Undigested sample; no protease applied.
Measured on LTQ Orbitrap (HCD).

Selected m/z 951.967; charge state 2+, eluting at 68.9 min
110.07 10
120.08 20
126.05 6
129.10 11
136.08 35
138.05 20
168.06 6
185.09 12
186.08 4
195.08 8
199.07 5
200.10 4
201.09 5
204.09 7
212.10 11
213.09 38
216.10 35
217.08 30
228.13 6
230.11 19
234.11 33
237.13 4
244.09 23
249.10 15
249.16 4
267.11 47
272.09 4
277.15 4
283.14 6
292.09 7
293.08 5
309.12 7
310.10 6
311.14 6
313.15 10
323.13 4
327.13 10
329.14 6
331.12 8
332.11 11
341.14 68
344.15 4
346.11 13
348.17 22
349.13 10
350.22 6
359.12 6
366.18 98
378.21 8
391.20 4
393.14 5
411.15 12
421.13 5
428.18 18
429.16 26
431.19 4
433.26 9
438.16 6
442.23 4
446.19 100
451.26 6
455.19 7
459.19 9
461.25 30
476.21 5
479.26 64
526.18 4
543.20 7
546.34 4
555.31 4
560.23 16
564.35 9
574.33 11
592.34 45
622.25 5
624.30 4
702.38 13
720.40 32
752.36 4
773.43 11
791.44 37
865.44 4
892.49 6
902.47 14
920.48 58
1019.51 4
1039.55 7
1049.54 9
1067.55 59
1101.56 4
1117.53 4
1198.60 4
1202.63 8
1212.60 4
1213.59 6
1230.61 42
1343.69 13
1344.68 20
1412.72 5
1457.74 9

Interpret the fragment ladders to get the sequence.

Precursor record: m/z 951.967 | charge 2+ | neutral mass 1901.919 Da.

For the y series, read from the C-terminus and start from water plus a proton (19.018):
y2 234.11: +215.09 = tentatively N + T, or Q + S, order unknown
y3 349.13: +115.02 = D
y4 446.19: +97.06 = P
y5 560.23: +114.04 = N
How far from the last y ion to MH+? 1342.70 = a gap that this step does not resolve

We read the b series from the N-terminus, starting from a proton (1.007):
b2 267.11: +266.10 = tentatively E + H, order unknown
b3 366.18: +99.07 = V
b4 479.26: +113.08 = L/I
b5 592.34: +113.08 = L/I
b6 720.40: +128.06 = Q
b7 791.44: +71.04 = A
b8 920.48: +129.04 = E
b9 1067.55: +147.07 = F
b10 1230.61: +163.06 = Y
b11 1343.69: +113.08 = L/I
b12 1457.74: +114.05 = N

That gives {266.10}VLLQAEFYLNPD{215.09}; these steps do not settle the rest. Read L as L or I.

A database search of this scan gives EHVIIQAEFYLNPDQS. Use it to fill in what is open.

266.10 = EH (calculated 266.102)
215.09 = QS (calculated 215.091)
Peptide mass: 1901.916 Da (calculated).

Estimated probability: 0.99
What each peak is: Imm-H (110.07), Imm-F (120.08), Imm-Y (136.08), int PD-CO (185.09), int QA (200.10), int AE (201.09), int NP (212.10), int PD (213.09), y2-H2O (216.10), y2-NH3 (217.08), int LN (228.13), y2 (234.11), int HV (237.13), int DQ (244.09), b2-H2O (249.10), int YL-CO (249.16), b2 (267.11), int YL (277.15), int FY-CO (283.14), int FY (311.14), int NPD (327.13), int QAE (329.14), y3-H2O (331.12), y3-NH3 (332.11), int PDQ (341.14), b3-H2O (348.17), y3 (349.13), int HVI (350.22), b3 (366.18), int YLN (391.20), y4-H2O (428.18), y4-NH3 (429.16), int IQAE (442.23), y4 (446.19), a4 (451.26), int NPDQ (455.19), b4-H2O (461.25), int QAEF (476.21), b4 (479.26), y5-NH3 (543.20), y5 (560.23), a5 (564.35), b5-H2O (574.33), b5 (592.34), b6-H2O (702.38), b6 (720.40), b7-H2O (773.43), b7 (791.44), a8 (892.49), b8-H2O (902.47), b8 (920.48), a9 (1039.55), b9-H2O (1049.54), b9 (1067.55), b10-H2O (1212.60), b10-NH3 (1213.59), b10 (1230.61), b11 (1343.69), b12 (1457.74)